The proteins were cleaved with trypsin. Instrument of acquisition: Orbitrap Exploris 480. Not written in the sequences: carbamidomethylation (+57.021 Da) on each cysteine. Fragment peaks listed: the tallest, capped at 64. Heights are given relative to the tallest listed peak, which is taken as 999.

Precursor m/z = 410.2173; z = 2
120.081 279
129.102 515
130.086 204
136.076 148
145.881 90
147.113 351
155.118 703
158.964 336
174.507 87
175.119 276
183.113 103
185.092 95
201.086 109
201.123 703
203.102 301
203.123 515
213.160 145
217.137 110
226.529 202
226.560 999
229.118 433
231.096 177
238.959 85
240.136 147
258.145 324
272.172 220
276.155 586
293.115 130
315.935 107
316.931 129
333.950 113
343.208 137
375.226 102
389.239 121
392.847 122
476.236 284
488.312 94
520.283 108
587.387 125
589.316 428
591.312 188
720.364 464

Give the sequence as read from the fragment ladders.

The 2+ precursor ion, m/z 410.2173, has neutral mass 818.420 Da.

Start at 19.018 (water plus a proton) and follow the y series from the C-terminus:
y1 147.113: +128.095 = K
y2 276.155: +129.042 = E
y3 389.239: +113.084 = L/I
y4 520.283: +131.044 = M
y5 591.312: +71.029 = A
y6 720.364: +129.052 = E
MH+ - last y ion: 99.06 = V

The matched sequence, VEAMIEK, has a theoretical mass of 818.421 Da. These steps cannot tell L from I.

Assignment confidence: 0.95
Not ruled out: VMLAEEK (0.05)
Marked peaks under the best match:
147.113 → y1
276.155 → y2
389.239 → y3
520.283 → y4
591.312 → y5
720.364 → y6
229.118 → b2
129.102 → y1-H2O
130.086 → y1-NH3
258.145 → y2-H2O
201.123 → a2